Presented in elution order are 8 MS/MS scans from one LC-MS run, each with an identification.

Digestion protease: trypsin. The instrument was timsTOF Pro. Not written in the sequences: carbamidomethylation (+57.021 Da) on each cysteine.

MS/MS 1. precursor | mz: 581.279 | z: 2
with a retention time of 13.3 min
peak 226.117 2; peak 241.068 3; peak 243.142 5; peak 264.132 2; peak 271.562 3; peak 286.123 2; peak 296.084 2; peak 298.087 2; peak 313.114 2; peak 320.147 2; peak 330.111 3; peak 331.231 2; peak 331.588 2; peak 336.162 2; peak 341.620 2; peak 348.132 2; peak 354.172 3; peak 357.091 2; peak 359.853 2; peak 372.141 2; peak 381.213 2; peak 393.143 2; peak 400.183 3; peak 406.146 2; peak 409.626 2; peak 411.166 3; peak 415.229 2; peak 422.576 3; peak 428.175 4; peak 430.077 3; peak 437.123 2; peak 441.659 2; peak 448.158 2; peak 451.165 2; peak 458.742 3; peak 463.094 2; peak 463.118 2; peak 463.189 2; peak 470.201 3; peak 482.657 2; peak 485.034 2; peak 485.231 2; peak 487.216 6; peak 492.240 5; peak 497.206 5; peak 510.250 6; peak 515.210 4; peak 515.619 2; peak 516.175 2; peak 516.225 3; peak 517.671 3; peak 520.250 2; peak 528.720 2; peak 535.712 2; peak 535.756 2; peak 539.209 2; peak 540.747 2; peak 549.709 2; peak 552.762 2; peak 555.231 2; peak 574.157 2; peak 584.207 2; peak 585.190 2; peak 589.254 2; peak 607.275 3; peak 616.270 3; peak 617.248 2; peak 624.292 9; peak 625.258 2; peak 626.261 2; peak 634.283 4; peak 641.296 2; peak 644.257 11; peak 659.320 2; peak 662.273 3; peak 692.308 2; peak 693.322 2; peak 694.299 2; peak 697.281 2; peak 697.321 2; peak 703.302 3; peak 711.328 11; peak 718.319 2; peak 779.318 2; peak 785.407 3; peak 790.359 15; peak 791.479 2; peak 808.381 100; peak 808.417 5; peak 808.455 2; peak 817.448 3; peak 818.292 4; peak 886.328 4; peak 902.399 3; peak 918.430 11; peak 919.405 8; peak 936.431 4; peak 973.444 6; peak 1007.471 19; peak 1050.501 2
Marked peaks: y3+ +SFK (381.213), y4+ +E (510.250), y5+ +N (624.292), y6+ +S (711.328), y7+ +P (808.381), y8+ +Q (936.431), y9+ +A (1007.471), y10++ +P (552.762), b3+ +GPA (226.117), b4+ +Q (354.172), y4-H2O+ (492.240), y5-NH3+ (607.275), y6-H2O+ (693.322), y6-NH3+ (694.299), y7-H2O+ (790.359), y8-H2O+ (918.430), y8-NH3+ (919.405), b4-H2O+ (336.162), b6-H2O+ (520.250), b7-H2O+ (634.283), int. PSNE (428.175), int. PSNESF (662.273)
Candidates: {"GPAQPSNESFK": "99%"}
Molecular formula: C50H76N14O18
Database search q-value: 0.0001

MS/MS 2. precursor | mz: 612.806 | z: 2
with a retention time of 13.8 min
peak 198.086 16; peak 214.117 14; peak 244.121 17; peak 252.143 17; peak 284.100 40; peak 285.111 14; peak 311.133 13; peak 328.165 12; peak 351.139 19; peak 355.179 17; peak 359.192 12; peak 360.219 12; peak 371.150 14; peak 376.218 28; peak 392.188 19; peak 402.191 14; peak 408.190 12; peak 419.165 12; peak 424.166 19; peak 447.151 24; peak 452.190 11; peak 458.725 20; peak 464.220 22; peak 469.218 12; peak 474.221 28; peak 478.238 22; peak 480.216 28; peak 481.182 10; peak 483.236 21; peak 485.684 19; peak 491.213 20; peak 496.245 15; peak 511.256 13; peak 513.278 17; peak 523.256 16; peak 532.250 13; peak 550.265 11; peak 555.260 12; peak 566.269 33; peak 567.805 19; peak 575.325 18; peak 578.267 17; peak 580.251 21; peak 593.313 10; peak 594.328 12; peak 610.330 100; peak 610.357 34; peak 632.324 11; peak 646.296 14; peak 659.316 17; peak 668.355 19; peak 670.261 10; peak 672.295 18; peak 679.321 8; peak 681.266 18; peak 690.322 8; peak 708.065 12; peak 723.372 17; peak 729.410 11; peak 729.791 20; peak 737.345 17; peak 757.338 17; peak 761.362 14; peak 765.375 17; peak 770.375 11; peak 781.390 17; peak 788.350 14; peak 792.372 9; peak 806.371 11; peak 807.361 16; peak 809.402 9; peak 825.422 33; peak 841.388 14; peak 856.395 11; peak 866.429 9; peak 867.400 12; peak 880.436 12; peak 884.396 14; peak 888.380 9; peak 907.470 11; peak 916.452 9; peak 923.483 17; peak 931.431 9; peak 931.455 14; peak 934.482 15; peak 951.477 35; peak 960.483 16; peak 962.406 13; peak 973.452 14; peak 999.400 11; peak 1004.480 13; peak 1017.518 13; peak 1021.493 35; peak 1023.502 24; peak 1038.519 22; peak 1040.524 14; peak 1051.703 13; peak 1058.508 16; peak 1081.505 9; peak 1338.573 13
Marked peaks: y3+ +QTK (376.218), y4+ +H (513.278), y5+ +P (610.330), y7+ +NT (825.422), y9+ +NV (1038.519), y3-NH3+ (359.192), y4-NH3+ (496.245), y5-NH3+ (593.313), y8-NH3+ (907.470), y9-NH3+ (1021.493), y9-NH3++ (511.256), b2-NH3+ (284.100)
Candidates: {"WNVNTPHQTK": "98%"}
Molecular formula: C54H81N17O16
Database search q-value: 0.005

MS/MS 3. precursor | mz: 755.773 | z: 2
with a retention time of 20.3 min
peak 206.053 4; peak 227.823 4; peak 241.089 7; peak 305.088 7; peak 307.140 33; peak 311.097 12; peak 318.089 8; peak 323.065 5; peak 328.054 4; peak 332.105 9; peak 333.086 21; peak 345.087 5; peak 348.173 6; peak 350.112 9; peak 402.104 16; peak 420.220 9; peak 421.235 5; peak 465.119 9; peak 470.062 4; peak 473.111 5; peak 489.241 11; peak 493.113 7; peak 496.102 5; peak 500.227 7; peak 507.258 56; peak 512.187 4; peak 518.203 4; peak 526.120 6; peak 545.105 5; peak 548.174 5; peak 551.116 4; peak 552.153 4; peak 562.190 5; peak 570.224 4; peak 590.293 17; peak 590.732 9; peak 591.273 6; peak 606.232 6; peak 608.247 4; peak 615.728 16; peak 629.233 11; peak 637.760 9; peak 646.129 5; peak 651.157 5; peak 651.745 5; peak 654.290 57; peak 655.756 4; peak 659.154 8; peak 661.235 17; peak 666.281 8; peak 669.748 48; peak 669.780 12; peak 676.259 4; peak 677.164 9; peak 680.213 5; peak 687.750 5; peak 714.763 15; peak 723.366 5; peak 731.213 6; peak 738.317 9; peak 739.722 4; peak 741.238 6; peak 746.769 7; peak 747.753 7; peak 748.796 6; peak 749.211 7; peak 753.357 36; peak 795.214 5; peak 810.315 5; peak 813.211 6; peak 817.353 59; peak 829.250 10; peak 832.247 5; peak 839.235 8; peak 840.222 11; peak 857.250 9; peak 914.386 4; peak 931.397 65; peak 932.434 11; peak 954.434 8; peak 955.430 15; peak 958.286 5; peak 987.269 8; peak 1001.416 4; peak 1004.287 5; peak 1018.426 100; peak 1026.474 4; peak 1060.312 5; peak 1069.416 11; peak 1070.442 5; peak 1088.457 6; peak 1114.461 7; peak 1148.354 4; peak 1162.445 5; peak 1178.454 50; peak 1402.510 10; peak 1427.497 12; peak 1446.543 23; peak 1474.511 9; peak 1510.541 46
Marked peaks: y2+ +CK (307.140), y3+ +L (420.220), y4+ +S (507.258), y5+ +M[Oxidation] (654.290), y6+ +Y (817.353), y7+ +N (931.397), y8+ +S (1018.426), y9+ +C (1178.454), y10++ +C (669.748), b3+ +GDC (333.086), b4+ +C (493.113), b7+ +SNY (857.250), b8+ +M[Oxidation] (1004.287), y4-H2O+ (489.241), y5-CH4SO+ (590.293), y6-CH4SO+ (753.357), y8-CH4SO+ (954.434), y9-CH4SO+ (1114.461), y10-NH3++ (661.235), b6-NH3+ (677.164), b7-H2O+ (839.235), b7-NH3+ (840.222), b8-NH3+ (987.269), a3+ (305.088), a4+ (465.119), a7+ (829.250), p-H2O++ (746.769), p+ (1510.541)
Candidates: {"GDCCSNYM[Oxidation]SLCK": "99%"}
Molecular formula: C57H91N17O23S4
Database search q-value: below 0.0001

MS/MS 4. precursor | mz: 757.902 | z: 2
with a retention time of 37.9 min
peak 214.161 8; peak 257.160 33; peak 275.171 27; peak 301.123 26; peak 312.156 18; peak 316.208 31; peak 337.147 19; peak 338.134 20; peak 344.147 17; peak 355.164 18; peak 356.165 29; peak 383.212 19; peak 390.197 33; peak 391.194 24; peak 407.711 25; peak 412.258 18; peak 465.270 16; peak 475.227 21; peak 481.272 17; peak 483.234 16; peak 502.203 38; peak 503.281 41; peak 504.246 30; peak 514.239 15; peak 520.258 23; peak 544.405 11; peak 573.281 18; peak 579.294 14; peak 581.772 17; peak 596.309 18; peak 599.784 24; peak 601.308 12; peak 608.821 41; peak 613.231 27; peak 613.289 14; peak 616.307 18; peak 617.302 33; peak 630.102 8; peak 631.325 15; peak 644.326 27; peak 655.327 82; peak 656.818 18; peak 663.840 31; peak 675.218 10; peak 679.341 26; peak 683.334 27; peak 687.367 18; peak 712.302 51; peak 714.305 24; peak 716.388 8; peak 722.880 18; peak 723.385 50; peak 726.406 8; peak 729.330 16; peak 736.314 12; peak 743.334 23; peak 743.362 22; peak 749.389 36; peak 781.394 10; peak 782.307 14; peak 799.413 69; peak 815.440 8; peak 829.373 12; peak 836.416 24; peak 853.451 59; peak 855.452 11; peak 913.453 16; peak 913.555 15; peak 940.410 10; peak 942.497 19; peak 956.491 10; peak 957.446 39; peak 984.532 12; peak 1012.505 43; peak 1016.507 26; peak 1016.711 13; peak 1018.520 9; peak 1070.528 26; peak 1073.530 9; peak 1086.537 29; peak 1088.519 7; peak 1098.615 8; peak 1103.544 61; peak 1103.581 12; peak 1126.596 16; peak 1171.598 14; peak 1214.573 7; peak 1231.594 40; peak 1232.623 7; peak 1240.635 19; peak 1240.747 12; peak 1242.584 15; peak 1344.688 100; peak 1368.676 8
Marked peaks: y2+ +QK (275.171), y3+ +D (390.197), y4+ +L (503.281), y6+ +NV (716.388), y7+ +H (853.451), y8+ +Y (1016.507), y9+ +S (1103.544), y10+ +Q (1231.594), y10++ (616.307), y11+ +L (1344.688), b4+ (412.258), b7+ +SYH (799.413), b8+ +N (913.453), b9+ +V (1012.505), b11+ +LD (1240.635), b12+ +Q (1368.676), y2-H2O+ (257.160), y7-NH3+ (836.416), y9-NH3+ (1086.537), y10-NH3+ (1214.573), y11-H2O++ (663.840), b5-H2O+ (481.272), b7-H2O+ (781.394), p-NH3++ (749.389), int. SYHN (502.203), int. YHNV (514.239)
Candidates: {"AVLQSYHNVLDQK": "99%"}
Molecular formula: C67H107N19O21
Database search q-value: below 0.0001

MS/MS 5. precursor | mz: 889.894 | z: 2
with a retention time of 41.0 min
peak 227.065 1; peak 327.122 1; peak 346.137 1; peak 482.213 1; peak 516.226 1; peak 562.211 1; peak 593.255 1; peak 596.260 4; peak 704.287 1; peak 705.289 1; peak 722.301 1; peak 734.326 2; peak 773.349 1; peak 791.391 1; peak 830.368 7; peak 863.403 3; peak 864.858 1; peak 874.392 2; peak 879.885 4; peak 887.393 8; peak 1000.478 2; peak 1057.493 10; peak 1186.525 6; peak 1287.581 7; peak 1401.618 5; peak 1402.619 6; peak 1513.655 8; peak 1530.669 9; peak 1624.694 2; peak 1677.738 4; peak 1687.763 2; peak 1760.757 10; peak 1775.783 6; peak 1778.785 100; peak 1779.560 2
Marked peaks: y3+ +FCR (482.213), y4+ +N (596.260), y6+ +PH (830.368), y7+ +G (887.393), y8+ +L (1000.478), y9+ +G (1057.493), y10+ +E (1186.525), y11+ +T (1287.581), y12+ +D (1402.619), y13+ +Q (1530.669), y14+ +F (1677.738), b5+ (593.255), b6+ +E (722.301), y13-NH3+ (1513.655), b6-H2O+ (704.287), b8-H2O+ (874.392), p+ (1778.785)
Candidates: {"TFQDTEGLGPHNFCR": "99%"}
Molecular formula: C76H111N23O25S
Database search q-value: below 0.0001

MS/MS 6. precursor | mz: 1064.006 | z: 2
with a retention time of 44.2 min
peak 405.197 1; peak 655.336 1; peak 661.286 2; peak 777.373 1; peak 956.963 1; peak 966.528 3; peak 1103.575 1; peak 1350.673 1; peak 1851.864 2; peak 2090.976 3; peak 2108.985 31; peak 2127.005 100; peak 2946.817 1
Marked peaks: y3+ +EEK (405.197), y5+ +HL (655.336), y8+ +PLT (966.528), y9+ +H (1103.575), y11+ +SC (1350.673), b7+ (777.373), b16+ (1851.864), b6-NH3+ (661.286), p+ (2127.005)
Candidates: {"QSDAYLVSCHPLTHLEEK": "90%"}
Molecular formula: C92H143N25O31S
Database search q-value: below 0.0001

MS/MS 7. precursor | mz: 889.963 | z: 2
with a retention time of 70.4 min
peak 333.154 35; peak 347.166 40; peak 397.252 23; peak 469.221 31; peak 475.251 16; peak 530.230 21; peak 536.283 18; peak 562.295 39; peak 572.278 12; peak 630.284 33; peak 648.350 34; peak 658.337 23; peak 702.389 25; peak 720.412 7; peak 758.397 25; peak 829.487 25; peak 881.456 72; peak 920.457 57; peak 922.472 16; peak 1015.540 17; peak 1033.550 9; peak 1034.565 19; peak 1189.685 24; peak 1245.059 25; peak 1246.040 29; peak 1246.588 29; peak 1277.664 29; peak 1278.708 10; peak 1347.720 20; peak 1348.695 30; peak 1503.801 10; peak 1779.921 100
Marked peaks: y3+ +HLK (397.252), y5+ +TC (658.337), y7+ +YV (920.457), y8+ +L (1033.550), y12+ (1347.720), y14+ +GV (1503.801), b3+ +FQG (333.154), y8-H2O+ (1015.540), b6-H2O+ (572.278), b7-NH3+ (630.284), p-NH3++ (881.456)
Candidates: {"FQGVASGVLYVTCHLK": "90%"}
Molecular formula: C81H127N21O22S
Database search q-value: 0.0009

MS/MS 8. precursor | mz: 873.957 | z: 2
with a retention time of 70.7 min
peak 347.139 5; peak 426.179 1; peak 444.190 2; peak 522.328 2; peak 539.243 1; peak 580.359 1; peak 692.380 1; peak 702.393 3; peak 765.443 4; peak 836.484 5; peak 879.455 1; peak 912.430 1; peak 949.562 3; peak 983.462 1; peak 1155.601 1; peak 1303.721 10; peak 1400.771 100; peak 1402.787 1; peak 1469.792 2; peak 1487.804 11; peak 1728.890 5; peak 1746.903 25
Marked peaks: y4+ (522.328), y7+ +SVG (765.443), y8+ +A (836.484), y9+ +L (949.562), y12+ +PQE (1303.721), y13+ +P (1400.771), y14+ +S (1487.804), b4+ (347.139), b5+ +P (444.190), y13-NH3++ (692.380), y14-H2O+ (1469.792), b5-H2O+ (426.179), p+ (1746.903)
Candidates: {"MGASPPQELASVGYIVK": "90%"}
Molecular formula: C78H127N19O24S
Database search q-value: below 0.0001